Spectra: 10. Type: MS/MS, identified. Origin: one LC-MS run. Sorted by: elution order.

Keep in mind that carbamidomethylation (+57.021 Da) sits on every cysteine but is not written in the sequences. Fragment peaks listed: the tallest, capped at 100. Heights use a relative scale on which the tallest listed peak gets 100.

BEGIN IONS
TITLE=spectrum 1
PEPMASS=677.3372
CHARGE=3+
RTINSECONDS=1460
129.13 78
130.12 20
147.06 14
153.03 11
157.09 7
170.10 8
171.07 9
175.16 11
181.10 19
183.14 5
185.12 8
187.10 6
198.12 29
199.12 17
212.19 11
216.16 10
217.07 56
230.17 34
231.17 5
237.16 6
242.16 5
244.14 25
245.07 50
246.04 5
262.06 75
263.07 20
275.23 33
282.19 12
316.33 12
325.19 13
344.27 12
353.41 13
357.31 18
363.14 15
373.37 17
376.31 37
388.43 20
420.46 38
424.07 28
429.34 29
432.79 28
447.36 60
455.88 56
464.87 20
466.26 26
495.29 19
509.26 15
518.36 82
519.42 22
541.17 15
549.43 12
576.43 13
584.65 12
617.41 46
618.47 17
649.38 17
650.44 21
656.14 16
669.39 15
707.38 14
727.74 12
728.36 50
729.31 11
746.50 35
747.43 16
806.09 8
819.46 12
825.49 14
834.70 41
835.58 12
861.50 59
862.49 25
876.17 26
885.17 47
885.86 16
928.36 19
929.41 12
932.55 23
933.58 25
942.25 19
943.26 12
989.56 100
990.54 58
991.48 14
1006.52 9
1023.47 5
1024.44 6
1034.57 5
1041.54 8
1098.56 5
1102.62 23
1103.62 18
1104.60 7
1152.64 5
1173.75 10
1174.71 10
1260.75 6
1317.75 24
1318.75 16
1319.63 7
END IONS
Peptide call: M(+15.99)NTGGVHGSALGADEVAATKK
Confidence: confident
Share of listed intensity explained: 62%
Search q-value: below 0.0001
Measured neutral mass: 2028.990 Da
Residues the ladder does not order: G5-V6
Labelled peaks: 147.06 y(1); 275.23 y(2); 376.31 y(3); 447.36 y(4); 518.36 y(5); 617.41 y(6); 746.50 y(7); 861.50 y(8); 932.55 y(9); 989.56 y(10); 495.29 y(10)^2; 1102.62 y(11); 1173.75 y(12); 1260.75 y(13); 1317.75 y(14); 728.36 y(15)^2; 806.09 y(17)^2; 834.70 y(18)^2; 885.17 y(19)^2; 942.25 y(20)^2; 262.06 b(2); 363.14 b(3); 357.31 b(7)^2; 928.36 b(10); 464.87 b(10)^2; 1041.54 b(11); 1098.56 b(12); 707.38 b(15)^2; 129.13 y(1)-18; 244.14 b(2)-18; 245.07 b(2)-17; 455.88 b(10)-18^2; 1023.47 b(11)-18; 1024.44 b(11)-17; 1152.64 b(13)-17; 429.34 y(4)-18 or b(9)^2; 576.43 b(13)-18^2 or b(6); 519.42 y(5) isotope; 618.47 y(6) isotope; 747.43 y(7) isotope; 862.49 y(8) isotope; 929.41 b(10) isotope; 990.54 y(10) isotope; 1103.62 y(11) isotope; 1318.75 y(14) isotope

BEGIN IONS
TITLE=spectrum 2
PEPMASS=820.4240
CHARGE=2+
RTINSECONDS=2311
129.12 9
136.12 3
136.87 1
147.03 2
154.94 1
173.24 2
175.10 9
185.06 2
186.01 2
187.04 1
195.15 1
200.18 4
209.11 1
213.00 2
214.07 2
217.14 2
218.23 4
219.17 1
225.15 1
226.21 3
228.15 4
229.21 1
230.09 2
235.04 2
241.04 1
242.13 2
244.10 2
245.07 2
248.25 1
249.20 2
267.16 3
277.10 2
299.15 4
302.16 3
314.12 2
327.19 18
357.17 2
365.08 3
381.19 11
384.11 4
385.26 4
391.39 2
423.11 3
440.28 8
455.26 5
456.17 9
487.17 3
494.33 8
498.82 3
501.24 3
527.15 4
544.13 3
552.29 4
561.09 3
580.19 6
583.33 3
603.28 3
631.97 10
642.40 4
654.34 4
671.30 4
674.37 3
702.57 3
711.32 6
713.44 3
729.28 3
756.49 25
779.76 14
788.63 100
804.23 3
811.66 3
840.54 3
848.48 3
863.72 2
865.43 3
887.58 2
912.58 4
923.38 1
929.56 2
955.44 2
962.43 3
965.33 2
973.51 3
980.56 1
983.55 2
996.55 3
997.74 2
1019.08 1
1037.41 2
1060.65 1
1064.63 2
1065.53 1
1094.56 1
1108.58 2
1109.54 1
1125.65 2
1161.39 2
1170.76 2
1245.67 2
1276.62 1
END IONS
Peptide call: LAEHEMPGLM(+15.99)ALRR
Confidence: probable
Share of listed intensity explained: 8%
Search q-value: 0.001
Measured neutral mass: 1638.833 Da
Residues the ladder does not order: L1-E5, P7-G8, L9-R13
Labelled peaks: 175.10 y(1); 580.19 b(5); 711.32 b(6); 865.43 b(8); 912.58 y(8)-17; 423.11 a(4); 552.29 a(5)

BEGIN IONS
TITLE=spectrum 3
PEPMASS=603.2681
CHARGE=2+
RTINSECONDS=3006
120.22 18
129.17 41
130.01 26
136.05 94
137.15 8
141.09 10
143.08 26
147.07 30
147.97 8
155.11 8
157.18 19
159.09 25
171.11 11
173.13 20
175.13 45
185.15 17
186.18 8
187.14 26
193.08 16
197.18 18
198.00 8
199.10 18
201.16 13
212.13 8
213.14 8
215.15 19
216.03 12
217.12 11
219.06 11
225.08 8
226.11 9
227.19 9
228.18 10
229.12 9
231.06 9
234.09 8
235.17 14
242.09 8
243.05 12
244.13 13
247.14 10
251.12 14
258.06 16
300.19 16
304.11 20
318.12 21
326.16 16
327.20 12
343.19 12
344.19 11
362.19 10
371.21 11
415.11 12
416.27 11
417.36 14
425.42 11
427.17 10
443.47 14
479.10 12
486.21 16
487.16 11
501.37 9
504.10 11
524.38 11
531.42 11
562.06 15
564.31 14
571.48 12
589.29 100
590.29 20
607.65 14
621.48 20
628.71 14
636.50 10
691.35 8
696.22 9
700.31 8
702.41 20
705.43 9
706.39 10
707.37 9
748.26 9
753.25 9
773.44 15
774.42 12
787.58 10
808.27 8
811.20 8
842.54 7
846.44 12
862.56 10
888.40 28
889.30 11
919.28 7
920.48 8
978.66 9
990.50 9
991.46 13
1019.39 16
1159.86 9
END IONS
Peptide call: ADMDALPMADR
Confidence: confident
Share of listed intensity explained: 25%
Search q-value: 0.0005
Measured neutral mass: 1204.522 Da
Residues the ladder does not order: A1-D2, P7-D10
Labelled peaks: 175.13 y(1); 589.29 y(5); 702.41 y(6); 773.44 y(7); 888.40 y(8); 1019.39 y(9); 187.14 b(2); 318.12 b(3); 504.10 b(5); 300.19 b(3)-18; 415.11 b(4)-18; 486.21 b(5)-18; 159.09 a(2); 590.29 y(5) isotope; 889.30 y(8) isotope

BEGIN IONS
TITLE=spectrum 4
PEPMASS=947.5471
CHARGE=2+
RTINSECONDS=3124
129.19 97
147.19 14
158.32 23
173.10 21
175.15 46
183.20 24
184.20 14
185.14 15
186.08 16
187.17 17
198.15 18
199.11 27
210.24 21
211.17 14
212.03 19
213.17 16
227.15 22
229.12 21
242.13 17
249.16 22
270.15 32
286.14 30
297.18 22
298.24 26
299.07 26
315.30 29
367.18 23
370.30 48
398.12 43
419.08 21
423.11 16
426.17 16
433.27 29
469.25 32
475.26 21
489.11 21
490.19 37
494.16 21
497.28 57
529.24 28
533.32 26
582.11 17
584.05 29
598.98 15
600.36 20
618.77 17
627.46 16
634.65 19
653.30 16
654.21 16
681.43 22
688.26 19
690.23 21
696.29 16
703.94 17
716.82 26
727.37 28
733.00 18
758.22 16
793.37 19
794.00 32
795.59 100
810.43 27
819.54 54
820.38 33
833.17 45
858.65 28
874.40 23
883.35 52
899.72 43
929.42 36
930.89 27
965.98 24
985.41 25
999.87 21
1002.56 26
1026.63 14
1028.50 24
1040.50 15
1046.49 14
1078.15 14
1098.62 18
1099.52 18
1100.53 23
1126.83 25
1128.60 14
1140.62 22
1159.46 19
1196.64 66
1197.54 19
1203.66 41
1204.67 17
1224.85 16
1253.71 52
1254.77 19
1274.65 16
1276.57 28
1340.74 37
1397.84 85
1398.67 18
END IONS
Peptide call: KVAVVGSGPAGLAAAQQLTR
Confidence: confident
Share of listed intensity explained: 30%
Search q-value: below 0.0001
Measured neutral mass: 1893.080 Da
Residues the ladder does not order: V2-A3, G11-L12, A13-T19
Labelled peaks: 175.15 y(1); 858.65 y(8); 1028.50 y(10); 1196.64 y(12); 598.98 y(12)^2; 1253.71 y(13); 1340.74 y(14); 1397.84 y(15); 883.35 y(19)^2; 299.07 b(3); 398.12 b(4); 497.28 b(5); 795.59 b(9); 210.24 b(2)-18; 681.43 b(8)-17; 370.30 a(4); 627.46 y(13)^2 or y(5)-18; 1197.54 y(12) isotope; 1254.77 y(13) isotope; 1398.67 y(15) isotope

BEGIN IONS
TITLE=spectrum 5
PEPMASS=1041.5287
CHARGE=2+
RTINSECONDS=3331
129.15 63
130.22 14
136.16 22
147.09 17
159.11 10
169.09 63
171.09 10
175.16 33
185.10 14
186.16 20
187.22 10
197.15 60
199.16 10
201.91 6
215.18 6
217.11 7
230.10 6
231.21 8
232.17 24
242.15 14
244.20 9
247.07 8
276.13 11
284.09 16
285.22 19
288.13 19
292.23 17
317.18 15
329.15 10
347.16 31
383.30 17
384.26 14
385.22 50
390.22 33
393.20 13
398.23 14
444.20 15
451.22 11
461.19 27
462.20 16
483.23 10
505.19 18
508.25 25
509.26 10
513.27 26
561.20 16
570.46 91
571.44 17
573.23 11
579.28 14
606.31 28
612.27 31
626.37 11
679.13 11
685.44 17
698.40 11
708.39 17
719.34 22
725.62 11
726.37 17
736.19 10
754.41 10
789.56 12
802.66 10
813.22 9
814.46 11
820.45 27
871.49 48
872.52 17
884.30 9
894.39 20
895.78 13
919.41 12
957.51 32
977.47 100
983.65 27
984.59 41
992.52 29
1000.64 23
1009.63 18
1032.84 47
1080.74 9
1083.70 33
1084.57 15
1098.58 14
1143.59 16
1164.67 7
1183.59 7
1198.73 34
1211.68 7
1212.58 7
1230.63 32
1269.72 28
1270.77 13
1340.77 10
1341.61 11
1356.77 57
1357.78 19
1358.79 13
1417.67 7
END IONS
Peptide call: KYTDAFSADVLGEDGKPLR
Confidence: confident
Share of listed intensity explained: 44%
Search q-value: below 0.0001
Measured neutral mass: 2081.043 Da
Residues the ladder does not order: none
Labelled peaks: 175.16 y(1); 288.13 y(2); 385.22 y(3); 513.27 y(4); 570.46 y(5); 685.44 y(6); 814.46 y(7); 871.49 y(8); 984.59 y(9); 1083.70 y(10); 1198.73 y(11); 1269.72 y(12); 1356.77 y(13); 679.13 y(13)^2; 977.47 y(18)^2; 292.23 b(2); 393.20 b(3); 508.25 b(4); 579.28 b(5); 726.37 b(6); 1098.58 b(10); 1211.68 b(11); 708.39 b(6)-18; 698.40 a(6); 1183.59 a(11); 1032.84 precursor-18^2; 136.16 imm. Y; 509.26 b(4) isotope; 571.44 y(5) isotope; 872.52 y(8) isotope; 1084.57 y(10) isotope; 1270.77 y(12) isotope; 1357.78 y(13) isotope

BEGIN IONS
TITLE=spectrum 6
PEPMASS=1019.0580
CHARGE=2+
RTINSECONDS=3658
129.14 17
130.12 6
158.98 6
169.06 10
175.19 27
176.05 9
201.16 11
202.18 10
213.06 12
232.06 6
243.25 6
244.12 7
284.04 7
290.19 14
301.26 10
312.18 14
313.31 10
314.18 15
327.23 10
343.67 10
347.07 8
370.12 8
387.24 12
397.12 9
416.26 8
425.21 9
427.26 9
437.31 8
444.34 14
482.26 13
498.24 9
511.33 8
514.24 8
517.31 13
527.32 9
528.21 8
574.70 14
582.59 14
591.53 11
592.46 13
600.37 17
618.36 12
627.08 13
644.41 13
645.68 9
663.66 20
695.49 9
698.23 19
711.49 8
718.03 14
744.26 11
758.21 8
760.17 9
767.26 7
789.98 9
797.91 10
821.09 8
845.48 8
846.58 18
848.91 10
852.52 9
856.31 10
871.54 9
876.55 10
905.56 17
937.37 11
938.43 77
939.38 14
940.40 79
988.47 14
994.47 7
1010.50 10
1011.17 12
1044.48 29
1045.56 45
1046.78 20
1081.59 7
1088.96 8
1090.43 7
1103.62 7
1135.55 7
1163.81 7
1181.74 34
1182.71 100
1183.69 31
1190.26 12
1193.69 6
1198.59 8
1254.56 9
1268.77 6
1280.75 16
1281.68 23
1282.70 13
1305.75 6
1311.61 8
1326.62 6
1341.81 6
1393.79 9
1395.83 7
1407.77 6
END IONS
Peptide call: LSGGETVLVHGAAGGIGSSVLR
Confidence: probable
Share of listed intensity explained: 17%
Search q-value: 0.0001
Measured neutral mass: 2036.101 Da
Residues the ladder does not order: L1-S2, G3-E5, T6-V7, H10-A13, G14-I16, G17-S19, V20-L21
Labelled peaks: 175.19 y(1); 387.24 y(3); 618.36 y(6); 845.48 y(9); 1181.74 y(13); 591.53 y(13)^2; 1280.75 y(14); 1393.79 y(15); 201.16 b(2); 444.34 b(5); 644.41 b(7); 600.37 y(6)-18; 1163.81 y(13)-18; 527.32 b(6)-18; 1103.62 b(12)-18; 416.26 a(5); 517.31 a(6)

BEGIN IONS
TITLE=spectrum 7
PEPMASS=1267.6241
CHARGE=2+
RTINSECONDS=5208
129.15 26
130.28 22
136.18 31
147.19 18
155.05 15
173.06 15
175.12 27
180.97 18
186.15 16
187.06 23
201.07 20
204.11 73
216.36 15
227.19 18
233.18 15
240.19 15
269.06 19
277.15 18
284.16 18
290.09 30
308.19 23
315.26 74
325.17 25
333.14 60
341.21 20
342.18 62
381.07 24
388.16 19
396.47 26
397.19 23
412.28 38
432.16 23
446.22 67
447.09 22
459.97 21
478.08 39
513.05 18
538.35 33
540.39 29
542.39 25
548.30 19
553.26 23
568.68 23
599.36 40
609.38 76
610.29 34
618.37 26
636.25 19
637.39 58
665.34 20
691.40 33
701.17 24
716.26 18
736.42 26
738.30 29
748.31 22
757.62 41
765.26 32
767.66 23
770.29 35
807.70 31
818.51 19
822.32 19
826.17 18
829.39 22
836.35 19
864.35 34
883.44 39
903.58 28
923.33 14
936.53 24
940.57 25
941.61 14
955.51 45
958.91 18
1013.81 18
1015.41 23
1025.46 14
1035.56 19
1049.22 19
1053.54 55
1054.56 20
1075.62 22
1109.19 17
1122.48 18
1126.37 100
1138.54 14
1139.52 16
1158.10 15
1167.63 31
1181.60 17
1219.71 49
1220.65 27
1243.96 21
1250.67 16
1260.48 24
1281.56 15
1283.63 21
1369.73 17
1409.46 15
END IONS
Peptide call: LGLPEDGFSHISTGGGASLEYLEGK
Confidence: confident
Share of listed intensity explained: 25%
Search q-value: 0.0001
Measured neutral mass: 2533.234 Da
Residues the ladder does not order: L1-L3, P4-D6, G7-F8, S9-H10, I11-S12, T13-L19
Labelled peaks: 147.19 y(1); 204.11 y(2); 333.14 y(3); 446.22 y(4); 609.38 y(5); 738.30 y(6); 1281.56 y(13); 955.51 y(19)^2; 284.16 b(3); 829.39 b(8); 1053.54 b(10); 129.15 y(1)-18; 186.15 y(2)-18; 187.06 y(2)-17; 1035.56 b(10)-18; 1025.46 a(10); 1138.54 a(11); 136.18 imm. Y; 447.09 y(4) isotope; 610.29 y(5) isotope; 1054.56 b(10) isotope

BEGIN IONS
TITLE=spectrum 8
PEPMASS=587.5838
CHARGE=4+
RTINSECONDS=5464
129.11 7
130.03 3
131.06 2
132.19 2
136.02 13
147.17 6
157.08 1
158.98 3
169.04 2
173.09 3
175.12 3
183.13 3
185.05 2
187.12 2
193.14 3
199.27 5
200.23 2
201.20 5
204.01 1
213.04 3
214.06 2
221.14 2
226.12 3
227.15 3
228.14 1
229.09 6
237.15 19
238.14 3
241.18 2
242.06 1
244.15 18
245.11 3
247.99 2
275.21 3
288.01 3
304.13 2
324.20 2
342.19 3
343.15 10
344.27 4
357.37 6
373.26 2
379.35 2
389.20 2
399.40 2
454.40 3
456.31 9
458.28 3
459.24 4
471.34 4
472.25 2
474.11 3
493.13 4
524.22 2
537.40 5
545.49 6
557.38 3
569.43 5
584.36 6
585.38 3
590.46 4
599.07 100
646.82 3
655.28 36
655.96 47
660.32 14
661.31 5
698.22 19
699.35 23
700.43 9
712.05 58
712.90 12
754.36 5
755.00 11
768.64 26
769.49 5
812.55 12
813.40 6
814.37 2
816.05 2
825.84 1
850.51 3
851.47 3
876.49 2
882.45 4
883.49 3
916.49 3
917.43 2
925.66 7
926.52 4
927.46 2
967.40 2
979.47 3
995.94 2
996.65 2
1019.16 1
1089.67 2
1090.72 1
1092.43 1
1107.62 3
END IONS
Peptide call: RGPYADAPRPDLILLDLNLPK
Confidence: confident
Share of listed intensity explained: 52%
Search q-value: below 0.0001
Measured neutral mass: 2346.306 Da
Residues the ladder does not order: R1-D6, A7-D11
Labelled peaks: 147.17 y(1); 244.15 y(2); 357.37 y(3); 471.34 y(4); 584.36 y(5); 699.35 y(6); 812.55 y(7); 925.66 y(8); 660.32 b(6); 599.07 b(11)^2; 655.28 b(12)^2; 712.05 b(13)^2; 768.64 b(14)^2; 456.31 b(4)-18; 136.02 imm. Y; 661.31 b(6) isotope; 700.43 y(6) isotope; 813.40 y(7) isotope; 926.52 y(8) isotope

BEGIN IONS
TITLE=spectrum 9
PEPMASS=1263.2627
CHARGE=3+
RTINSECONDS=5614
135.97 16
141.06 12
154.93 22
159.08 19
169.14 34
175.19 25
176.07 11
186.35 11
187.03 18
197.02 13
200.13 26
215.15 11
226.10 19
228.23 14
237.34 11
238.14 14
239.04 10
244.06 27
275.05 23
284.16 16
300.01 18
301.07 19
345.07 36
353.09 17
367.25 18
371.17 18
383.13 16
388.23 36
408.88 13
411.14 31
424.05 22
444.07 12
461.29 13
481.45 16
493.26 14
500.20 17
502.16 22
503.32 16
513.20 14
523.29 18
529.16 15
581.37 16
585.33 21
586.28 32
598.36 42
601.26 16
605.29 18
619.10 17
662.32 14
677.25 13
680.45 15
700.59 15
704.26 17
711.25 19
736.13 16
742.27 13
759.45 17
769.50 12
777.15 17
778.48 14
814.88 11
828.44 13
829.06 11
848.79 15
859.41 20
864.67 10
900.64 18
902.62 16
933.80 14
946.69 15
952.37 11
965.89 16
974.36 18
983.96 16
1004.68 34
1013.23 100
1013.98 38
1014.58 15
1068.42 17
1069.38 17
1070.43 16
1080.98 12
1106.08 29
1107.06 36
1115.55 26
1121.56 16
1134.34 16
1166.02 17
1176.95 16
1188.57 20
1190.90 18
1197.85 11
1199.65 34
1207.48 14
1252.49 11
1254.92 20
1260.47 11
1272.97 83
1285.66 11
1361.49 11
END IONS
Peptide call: ADGTPVSTDTGEIFWGEPGTNGQHAFYQLLHQGTR
Confidence: probable
Share of listed intensity explained: 26%
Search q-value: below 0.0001
Measured neutral mass: 3786.766 Da
Residues the ladder does not order: A1-D2, P5-I13, F14-W15, G16-E17, P18-N21, G22-F26, Q28-L30, Q32-T34
Labelled peaks: 175.19 y(1); 461.29 y(4); 598.36 y(5); 952.37 y(8); 1115.55 y(9); 828.44 y(14)^2; 1013.23 y(18)^2; 1106.08 y(20)^2; 1272.97 y(22)^2; 187.03 b(2); 244.06 b(3); 345.07 b(4); 513.20 a(6); 974.36 a(11); 711.25 y(6) or b(8)-18; 135.97 imm. Y; 159.08 imm. W

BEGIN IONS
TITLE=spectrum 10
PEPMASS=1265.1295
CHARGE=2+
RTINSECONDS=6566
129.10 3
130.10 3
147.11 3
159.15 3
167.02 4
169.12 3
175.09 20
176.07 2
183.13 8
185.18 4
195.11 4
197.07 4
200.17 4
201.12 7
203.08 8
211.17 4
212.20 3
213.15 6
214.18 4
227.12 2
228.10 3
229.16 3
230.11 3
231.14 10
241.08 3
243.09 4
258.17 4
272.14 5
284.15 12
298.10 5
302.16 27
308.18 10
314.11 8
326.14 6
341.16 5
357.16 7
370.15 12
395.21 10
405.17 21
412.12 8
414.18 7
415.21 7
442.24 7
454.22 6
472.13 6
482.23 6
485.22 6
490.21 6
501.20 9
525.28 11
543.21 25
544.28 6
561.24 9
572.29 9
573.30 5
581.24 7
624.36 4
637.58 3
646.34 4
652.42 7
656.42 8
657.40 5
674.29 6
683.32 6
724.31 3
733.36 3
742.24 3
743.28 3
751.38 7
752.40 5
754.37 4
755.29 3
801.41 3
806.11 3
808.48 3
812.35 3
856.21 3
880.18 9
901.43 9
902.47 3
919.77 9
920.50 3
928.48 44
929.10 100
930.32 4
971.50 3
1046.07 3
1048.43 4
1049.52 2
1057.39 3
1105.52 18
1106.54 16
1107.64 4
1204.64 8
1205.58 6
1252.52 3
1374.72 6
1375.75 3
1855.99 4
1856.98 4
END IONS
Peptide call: TEAMAGLPPLSSGLVGFFAYDMVR
Confidence: probable
Share of listed intensity explained: 40%
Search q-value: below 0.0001
Measured neutral mass: 2528.244 Da
Residues the ladder does not order: T1-E2, M4-G6, P9-S12, G13-L14, Y20-V23
Labelled peaks: 175.09 y(1); 683.32 y(5); 754.37 y(6); 901.43 y(7); 1048.43 y(8); 1105.52 y(9); 1204.64 y(10); 1374.72 y(12); 880.18 y(16)^2; 1855.99 y(17); 928.48 y(17)^2; 231.14 b(2); 302.16 b(3); 561.24 b(6); 674.29 b(7); 919.77 y(17)-18^2; 213.15 b(2)-18; 284.15 b(3)-18; 543.21 b(6)-18; 656.42 b(7)-18; 203.08 a(2); 646.34 a(7); 743.28 a(8); 405.17 y(3) or a(4); 544.28 b(6)-18 isotope; 902.47 y(7) isotope; 1049.52 y(8) isotope; 1205.58 y(10) isotope; 1375.75 y(12) isotope; 1856.98 y(17) isotope

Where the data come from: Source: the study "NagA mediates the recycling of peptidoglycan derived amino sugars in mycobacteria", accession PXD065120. Species sampled: Mycolicibacterium smegmatis. Whole-cell proteomics of Mycobacterium smegmatis wild type and a nagA deletion mutant grown in 7H9 medium to mid-exponential phase. The study asks how loss of the GlcNAc-6-P deacetylase NagA changes cell wall related protein abundance. The sample: material: whole cells; medium: Middlebrook 7H9; time: mid-exponential phase (OD600 0.8); genotype: nagA deletion mutant. Proteins were cut into peptides with trypsin. Measurements were performed with Orbitrap Fusion as the instrument. Fragments were measured at unit resolution, so match them within 0.5 m/z.